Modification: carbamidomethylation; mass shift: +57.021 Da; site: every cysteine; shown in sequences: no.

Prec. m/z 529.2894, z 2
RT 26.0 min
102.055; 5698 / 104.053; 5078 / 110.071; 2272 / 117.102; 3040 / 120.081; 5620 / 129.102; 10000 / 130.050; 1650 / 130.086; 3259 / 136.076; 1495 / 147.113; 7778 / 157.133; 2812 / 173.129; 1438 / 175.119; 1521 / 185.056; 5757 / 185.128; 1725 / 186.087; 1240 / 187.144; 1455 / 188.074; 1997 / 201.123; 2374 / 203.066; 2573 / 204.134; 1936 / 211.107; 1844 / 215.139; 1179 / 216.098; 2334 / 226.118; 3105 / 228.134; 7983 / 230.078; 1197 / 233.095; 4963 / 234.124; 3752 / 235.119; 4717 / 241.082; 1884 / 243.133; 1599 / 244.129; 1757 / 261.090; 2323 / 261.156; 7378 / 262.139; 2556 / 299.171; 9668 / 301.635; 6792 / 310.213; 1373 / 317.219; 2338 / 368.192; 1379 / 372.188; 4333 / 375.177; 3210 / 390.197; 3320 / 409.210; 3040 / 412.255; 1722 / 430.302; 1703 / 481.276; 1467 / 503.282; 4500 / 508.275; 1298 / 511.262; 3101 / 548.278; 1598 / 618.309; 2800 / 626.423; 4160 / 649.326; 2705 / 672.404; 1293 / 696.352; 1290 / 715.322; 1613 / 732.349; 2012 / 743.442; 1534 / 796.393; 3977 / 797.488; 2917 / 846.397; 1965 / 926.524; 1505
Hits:
1. MEGNPVILGK (99%)
Mods: none; Molecular formula: C46H80N12O14S; Calculated mass: 1056.5638 Da; Share of listed intensity explained: 27%; Cleavages seen: 7 of 9; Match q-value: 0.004; Measured neutral mass: 1056.564 Da
Peak labels: {"147.113": "y1", "204.134": "y2", "317.219": "y3", "430.302": "y4", "626.423": "y6", "797.488": "y8", "926.524": "y9", "261.090": "b2", "129.102": "y1-H2O", "130.086": "y1-NH3", "233.095": "a2", "102.055": "E immonium", "104.053": "M immonium"}

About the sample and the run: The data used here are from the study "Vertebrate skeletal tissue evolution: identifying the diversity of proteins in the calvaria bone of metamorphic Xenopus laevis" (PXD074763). The sample comes from Xenopus laevis. The enzyme used for digestion was trypsin. Recorded with HCD fragmentation (instrument: Q Exactive HF-X).